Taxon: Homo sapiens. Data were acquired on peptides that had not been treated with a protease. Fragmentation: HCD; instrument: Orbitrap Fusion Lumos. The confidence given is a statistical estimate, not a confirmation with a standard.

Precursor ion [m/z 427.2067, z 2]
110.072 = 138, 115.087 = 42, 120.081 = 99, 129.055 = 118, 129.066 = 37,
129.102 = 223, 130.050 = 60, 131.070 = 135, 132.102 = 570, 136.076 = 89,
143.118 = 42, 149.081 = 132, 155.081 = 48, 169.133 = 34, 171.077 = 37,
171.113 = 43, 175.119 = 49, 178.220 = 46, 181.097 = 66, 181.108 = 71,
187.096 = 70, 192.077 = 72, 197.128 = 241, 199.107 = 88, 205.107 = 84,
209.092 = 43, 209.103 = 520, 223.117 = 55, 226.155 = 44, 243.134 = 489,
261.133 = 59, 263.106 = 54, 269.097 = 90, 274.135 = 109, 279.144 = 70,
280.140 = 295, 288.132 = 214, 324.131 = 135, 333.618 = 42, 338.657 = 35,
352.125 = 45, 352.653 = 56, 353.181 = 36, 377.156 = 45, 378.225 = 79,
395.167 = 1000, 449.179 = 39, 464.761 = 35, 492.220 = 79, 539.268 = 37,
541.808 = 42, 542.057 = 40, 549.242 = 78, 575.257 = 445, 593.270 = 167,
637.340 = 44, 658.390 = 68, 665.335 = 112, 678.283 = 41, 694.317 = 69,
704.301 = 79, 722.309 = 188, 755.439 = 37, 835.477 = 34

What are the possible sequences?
{"AHADPTEL": "99%"}

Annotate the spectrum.
  132.10 y1
  209.10 b2
  280.14 b3
  395.17 b4
  492.22 b5
  593.27 b6
  722.31 b7
  243.13 y2-H2O
  377.16 b4-H2O
  575.26 b6-H2O
  288.13 b6-H2O^2
  704.30 b7-H2O
  352.65 b7-H2O^2
  181.11 a2
  694.32 a7
  171.11 int(PT-CO)
  181.10 int(PT-H2O)
  199.11 int(PT)
  324.13 int(HAD)
  110.07 imm H

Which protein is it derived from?
Gamma-tubulin complex component 2 (TUBGCP2, Q9BSJ2), residues 601 to 608.